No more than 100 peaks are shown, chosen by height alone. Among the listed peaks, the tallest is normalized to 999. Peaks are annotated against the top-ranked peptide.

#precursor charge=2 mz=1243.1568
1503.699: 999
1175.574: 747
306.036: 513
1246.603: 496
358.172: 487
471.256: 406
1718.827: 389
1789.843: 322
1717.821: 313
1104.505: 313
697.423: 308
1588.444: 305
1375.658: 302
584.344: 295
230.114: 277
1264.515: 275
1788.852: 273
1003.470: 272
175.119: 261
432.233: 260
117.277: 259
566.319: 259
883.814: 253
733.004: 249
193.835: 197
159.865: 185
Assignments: 175.12 = y1 +R, 432.23 = y3 +AW, 1175.57 = y10, 1246.60 = y11 +A, 1375.66 = y12 +E, 1503.70 = y13 +Q, 1717.82 = y15 +TL, 1788.85 = y16 +A, 230.11 = b2 +TQ, 358.17 = b3 +Q, 471.26 = b4 +L, 584.34 = b5 +L, 697.42 = b6 +L, 566.32 = b5-18, 1718.83 = y15+i, 1789.84 = y16+i
Top hit: TQQLLLATLQEAATTQENVAWR
Confidence: 0.99
Chemical formula: C108H177N31O36
Theoretical neutral mass: 2484.2973 Da
Error: +0.7 ppm
Explained intensity: 69%
Measured neutral mass: 2484.299 Da
Order taken from the database: T1-Q2, T8-L9, A13-V19, A20-W21

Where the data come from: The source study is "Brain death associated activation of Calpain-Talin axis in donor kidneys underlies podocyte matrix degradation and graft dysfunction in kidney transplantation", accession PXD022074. The biological source of the sample is Homo sapiens. The sample: run type: fraction series; material: kidney cortex biopsy, pooled; fraction: gel slice 24. Protease used: trypsin. The data come from Q Exactive HF.